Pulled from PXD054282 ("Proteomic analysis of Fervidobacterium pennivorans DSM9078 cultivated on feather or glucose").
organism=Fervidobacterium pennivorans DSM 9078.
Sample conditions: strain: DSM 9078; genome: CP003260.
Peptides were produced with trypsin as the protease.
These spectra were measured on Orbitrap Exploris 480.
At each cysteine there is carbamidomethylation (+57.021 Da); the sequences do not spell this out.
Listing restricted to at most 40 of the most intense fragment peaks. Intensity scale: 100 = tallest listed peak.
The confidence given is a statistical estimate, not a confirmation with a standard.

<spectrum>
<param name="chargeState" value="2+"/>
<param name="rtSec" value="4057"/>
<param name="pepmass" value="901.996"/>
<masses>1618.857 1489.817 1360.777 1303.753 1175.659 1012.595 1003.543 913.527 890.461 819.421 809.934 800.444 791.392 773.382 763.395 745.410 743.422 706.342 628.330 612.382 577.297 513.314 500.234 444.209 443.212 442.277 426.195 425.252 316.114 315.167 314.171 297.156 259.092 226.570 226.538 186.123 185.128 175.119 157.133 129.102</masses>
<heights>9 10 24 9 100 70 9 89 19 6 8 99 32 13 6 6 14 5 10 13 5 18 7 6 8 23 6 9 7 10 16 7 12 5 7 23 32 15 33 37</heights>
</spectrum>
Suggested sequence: AIEEGKYVIGMVAPAVR
Confidence: 0.99
Runners-up: none
Chemical formula: C81H135N21O23S | Monoisotopic mass: 1801.9760 Da | Intensity explained: 92% | Species: Fervidobacterium pennivorans | Order not shown by the fragments: A1-I2, P14-V16
Annotated peaks: 1175.659 (y11); 800.444 (y8); 913.527 (y9); 1012.595 (y10); 157.133 (a2); 185.128 (b2); 791.392 (b7); 1360.777 (y13); 186.123 (GK internal); 442.277 (y4); 890.461 (b8); 513.314 (y5); 314.171 (b3); 175.119 (y1); 743.422 (y7); 773.382 (b7-H2O); 612.382 (y6); 259.092 (EE internal); 1489.817 (y14); 628.330 (b6); 315.167 (EGK internal); 1618.857 (y15); 425.252 (y4-NH3); 1303.753 (y12); 1003.543 (b9); 443.212 (b4); 809.934 (y15++); 316.114 (EEG internal); 500.234 (b5); 297.156 (EGK-H2O internal); 745.410 (y14++); 763.395 (a7); 444.209 (EEGK internal)